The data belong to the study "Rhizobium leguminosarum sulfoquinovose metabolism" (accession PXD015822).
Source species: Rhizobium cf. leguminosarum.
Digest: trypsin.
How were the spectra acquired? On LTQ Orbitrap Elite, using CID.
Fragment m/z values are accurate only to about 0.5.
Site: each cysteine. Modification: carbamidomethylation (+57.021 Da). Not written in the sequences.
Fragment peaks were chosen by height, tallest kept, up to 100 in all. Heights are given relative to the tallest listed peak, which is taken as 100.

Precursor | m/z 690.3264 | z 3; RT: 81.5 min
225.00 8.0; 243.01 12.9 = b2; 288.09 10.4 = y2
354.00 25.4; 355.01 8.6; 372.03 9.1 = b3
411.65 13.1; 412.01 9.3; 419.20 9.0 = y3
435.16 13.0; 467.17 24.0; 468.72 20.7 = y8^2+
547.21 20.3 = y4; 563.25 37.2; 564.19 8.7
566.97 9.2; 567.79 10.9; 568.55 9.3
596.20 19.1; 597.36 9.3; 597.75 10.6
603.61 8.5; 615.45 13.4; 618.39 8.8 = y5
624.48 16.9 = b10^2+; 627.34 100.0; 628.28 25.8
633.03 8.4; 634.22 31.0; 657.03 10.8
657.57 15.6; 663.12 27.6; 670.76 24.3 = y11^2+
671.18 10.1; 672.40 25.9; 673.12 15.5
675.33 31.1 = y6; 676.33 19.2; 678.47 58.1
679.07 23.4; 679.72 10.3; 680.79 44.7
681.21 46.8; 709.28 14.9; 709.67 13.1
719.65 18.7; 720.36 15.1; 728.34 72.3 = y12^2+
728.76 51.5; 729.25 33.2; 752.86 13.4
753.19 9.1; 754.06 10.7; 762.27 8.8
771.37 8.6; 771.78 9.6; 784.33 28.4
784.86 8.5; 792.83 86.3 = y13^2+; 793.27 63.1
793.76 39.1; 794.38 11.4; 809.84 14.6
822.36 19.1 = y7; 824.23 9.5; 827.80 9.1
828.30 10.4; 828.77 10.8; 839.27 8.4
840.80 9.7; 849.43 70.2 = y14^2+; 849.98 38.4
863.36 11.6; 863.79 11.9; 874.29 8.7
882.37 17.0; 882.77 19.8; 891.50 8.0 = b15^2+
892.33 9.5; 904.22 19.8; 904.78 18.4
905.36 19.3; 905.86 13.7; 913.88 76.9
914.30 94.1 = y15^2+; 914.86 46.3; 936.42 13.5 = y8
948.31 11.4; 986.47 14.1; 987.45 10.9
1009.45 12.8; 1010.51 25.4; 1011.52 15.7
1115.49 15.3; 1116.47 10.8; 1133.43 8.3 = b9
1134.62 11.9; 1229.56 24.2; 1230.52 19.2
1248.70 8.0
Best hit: EIELEDKFENM(ox)GAQMLR
Est. probability: 75%
Also possible: EIELEDKFENMGAQM(ox)LR (confidence 25%)
The fragments leave the site open.